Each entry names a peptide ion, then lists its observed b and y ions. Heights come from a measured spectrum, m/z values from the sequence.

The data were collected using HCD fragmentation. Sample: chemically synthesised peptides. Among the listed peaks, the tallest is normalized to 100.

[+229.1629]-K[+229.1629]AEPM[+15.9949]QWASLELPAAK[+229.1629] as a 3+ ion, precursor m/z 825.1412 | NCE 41
294.22 3 b1(2+)
308.21 8 y4(2+)
329.74 5 b2(2+)
376.28 35 y1
394.26 36 b3(2+)
442.78 18 b4(2+)
447.31 38 y2
516.30 14 b5(2+)
518.35 24 y3
580.33 25 b6(2+)
587.43 16 b1
615.40 100 y4
658.47 9 b2
673.37 8 b7(2+)
708.89 7 b8(2+)
728.49 13 y5
752.41 4 b9(2+)
787.51 24 b3
857.53 5 y6
884.56 2 b4
970.61 2 y7
1031.60 2 b5
1057.65 3 y8
1128.68 2 y9
1159.65 2 b6

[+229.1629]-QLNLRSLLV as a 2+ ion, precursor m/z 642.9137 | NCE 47
118.09 3 y1
231.17 23 y2
358.23 90 b1
427.77 27 b5(2+)
471.31 57 b2
527.83 5 b7(2+)
585.36 100 b3
587.39 8 y5
698.44 34 b4
814.51 5 y7
927.60 7 y8

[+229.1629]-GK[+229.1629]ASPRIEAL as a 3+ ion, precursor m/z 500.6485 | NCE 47
132.10 34 y1
203.14 15 y2
287.19 8 b1
322.73 8 b2(2+)
358.25 27 b3(2+)
401.76 100 b4(2+)
450.29 10 b5(2+)
528.34 2 b6(2+)
601.37 3 y5
607.38 3 y9(2+)
649.40 2 b8(2+)
698.42 9 y6
715.49 1 b3
785.45 5 y7
802.52 3 b4
856.49 7 y8

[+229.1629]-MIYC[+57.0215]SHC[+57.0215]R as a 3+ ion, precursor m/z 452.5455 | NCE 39
175.12 29 y1
236.61 18 y3(2+)
280.12 5 y4(2+)
335.15 36 y2
360.14 3 y5(2+)
361.21 100 b1
472.21 28 y3
474.29 100 b2
559.24 43 y4
637.36 25 b3
719.27 26 y5
797.39 5 b4
882.33 9 y6
995.42 3 y7

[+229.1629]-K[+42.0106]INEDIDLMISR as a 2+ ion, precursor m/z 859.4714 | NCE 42
175.12 43 y1
262.15 14 y2
375.24 6 y3
400.28 79 b1
506.28 7 y4
513.36 24 b2
619.36 100 y5
627.40 15 b3
734.39 4 y6
756.45 10 b4
847.47 28 y7
871.47 43 b5
962.50 10 y8
984.56 4 b6
1099.58 39 b7
1205.58 5 y10
1212.67 8 b8
1318.67 8 y11
1543.82 4 b11

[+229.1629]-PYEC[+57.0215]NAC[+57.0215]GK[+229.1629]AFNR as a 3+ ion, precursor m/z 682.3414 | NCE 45
175.12 100 y1
289.16 16 y2
327.22 5 b1
436.23 16 y3
490.29 61 b2
507.27 17 y4
619.33 78 b3
778.37 6 y11(2+)
779.36 26 b4
893.40 32 b5
921.55 8 y6
964.44 13 b6
1081.58 11 y7
1152.61 6 y8
1266.66 6 y9
1426.69 7 y10
1555.73 7 y11

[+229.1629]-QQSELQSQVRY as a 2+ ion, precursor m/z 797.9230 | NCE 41
182.08 2 y1
338.18 9 y2
358.23 46 b1
437.25 4 y3
447.25 1 y7(2+)
486.29 30 b2
565.31 6 y4
573.32 22 b3
652.34 11 y5
702.36 100 b4
707.39 5 b10(2+)
780.40 8 y6
815.45 43 b5
893.48 21 y7
943.50 26 b6
1022.53 6 y8
1030.54 11 b7
1109.56 15 y9
1158.60 6 b8
1237.62 15 y10
1257.66 7 b9

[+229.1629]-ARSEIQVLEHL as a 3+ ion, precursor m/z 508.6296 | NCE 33
132.10 2 y1
269.16 16 y2
337.20 4 b4(2+)
393.74 2 b5(2+)
398.20 2 y3
457.77 14 b6(2+)
507.30 28 b7(2+)
511.29 1 y4
563.84 29 b8(2+)
610.36 1 y5
628.36 100 b9(2+)
696.89 5 b10(2+)
914.53 2 b6
1013.59 2 b7
1255.72 2 b9

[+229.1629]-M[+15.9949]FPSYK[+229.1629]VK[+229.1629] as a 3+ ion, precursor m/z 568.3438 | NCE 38
376.28 38 y1
377.21 19 b1
416.80 12 y3(2+)
475.34 21 y2
498.34 19 y4(2+)
524.27 9 b2
541.85 13 y5(2+)
590.38 100 y6(2+)
614.84 5 b6(2+)
663.91 64 y7(2+)
832.60 3 y3
1082.70 3 y5
1179.75 5 y6